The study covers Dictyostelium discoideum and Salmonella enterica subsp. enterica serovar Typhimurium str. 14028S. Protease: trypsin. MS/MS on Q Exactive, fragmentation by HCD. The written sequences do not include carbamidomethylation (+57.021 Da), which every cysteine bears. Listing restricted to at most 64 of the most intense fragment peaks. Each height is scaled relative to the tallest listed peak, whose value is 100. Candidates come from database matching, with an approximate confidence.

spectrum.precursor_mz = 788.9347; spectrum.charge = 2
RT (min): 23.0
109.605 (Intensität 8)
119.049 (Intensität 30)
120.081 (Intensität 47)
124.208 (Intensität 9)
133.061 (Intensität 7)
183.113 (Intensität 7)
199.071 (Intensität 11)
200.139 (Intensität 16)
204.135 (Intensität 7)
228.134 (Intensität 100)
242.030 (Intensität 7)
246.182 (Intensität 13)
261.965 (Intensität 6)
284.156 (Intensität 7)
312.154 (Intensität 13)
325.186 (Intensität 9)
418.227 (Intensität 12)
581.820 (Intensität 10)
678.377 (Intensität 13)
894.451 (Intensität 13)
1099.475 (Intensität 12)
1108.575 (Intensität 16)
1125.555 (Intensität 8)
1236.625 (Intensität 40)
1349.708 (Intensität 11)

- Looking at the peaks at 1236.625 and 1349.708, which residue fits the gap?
  The separation is 113.083, consistent with leucine or isoleucine (L/I) at residue mass 113.084.

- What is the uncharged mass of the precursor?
  The calculation (m/z − 1.00728) × 2 returns 1575.855 Da.

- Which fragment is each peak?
  y(2) +VK = 246.182, y(4) +GD = 418.227, y(6) +FL = 678.377, y(8) +TD = 894.451, y(10) +TL = 1108.575, y(12) +GA = 1236.625, y(13) +I = 1349.708, b(2) +IN = 228.134, a(2) = 200.139, imm. F = 120.081

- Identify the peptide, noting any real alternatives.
  1) INIGATLTDFLGDVK	0.99

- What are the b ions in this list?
  b2.

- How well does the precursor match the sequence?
  Calc. m/z 788.9327, error +2.6 ppm.

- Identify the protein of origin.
  Centrosomal protein 224 (mtaA, Q1ZXQ8, Dictyostelium discoideum), residues 758 to 772.